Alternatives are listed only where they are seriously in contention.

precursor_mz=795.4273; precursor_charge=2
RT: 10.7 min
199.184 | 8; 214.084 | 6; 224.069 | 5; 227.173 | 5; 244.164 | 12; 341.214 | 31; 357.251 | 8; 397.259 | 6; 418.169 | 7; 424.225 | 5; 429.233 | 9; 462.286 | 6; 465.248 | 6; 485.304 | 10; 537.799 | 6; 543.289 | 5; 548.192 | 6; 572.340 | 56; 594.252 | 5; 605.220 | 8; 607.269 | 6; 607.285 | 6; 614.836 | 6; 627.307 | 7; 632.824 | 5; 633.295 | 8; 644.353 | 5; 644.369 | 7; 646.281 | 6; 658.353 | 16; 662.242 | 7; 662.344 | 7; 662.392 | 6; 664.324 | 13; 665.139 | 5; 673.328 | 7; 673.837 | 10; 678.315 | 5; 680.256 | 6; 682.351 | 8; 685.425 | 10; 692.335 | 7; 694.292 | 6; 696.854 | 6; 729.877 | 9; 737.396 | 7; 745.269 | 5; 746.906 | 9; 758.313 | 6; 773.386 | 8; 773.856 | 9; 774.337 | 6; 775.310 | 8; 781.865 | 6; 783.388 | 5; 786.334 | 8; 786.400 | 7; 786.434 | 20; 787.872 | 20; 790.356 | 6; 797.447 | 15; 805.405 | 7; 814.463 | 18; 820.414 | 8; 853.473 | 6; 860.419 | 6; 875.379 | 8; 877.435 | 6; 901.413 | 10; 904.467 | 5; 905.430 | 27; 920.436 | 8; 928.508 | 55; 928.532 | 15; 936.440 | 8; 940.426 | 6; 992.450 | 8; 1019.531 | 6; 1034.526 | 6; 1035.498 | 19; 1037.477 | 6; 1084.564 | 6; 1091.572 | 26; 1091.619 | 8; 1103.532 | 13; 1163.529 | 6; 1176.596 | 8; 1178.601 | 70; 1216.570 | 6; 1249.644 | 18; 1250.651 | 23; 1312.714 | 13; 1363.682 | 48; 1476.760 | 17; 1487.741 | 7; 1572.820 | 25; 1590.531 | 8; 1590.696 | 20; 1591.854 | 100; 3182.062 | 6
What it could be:
  ILNASYNEISQIPK, probability 99%
Elemental formula: C71H116N18O23; Theoretical neutral mass: 1588.8461 Da; Precursor error: -3.8 ppm; Intensity explained: 44%; Bond coverage: 12 of 13; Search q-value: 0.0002; Organism: Mus musculus; Observed mass: 1588.840 Da; Residues the ladder does not order: P13-K14
Annotated peaks:
- 199.184: a2
- 227.173: b2
- 244.164: y2
- 341.214: b3
- 357.251: y3
- 485.304: y4
- 572.340: y5
- 644.353: b6-H2O
- 662.344: b6
- 673.328: y12-H2O^2
- 673.837: y12-NH3^2
- 682.351: y12^2
- 685.425: y6
- 729.877: y13-H2O^2
- 786.434: prec-H2O^2
- 797.447: y7-NH3
- 814.463: y7
- 877.435: a8
- 905.430: b8
- 928.508: y8
- 1091.572: y9
- 1178.601: y10
- 1216.570: b11-NH3
- 1249.644: y11
- 1250.651: y11 M+1
- 1363.682: y12
- 1476.760: y13

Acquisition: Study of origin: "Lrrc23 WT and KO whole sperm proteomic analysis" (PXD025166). Organism of origin: Mus musculus. Sperm lysed in 6 M urea, methanol-chloroform precipitation, Rapigest, DTT reduction, iodoacetamide alkylation, in-solution trypsin digestion, C18 tip cleanup; nanoLC C18 18-min gradient on timsTOF Pro, positive mode. Sample conditions: material: sperm; genotype: wild type; extract: urea lysate, trypsin digest. The peptides result from digestion with trypsin. The data come from timsTOF Pro.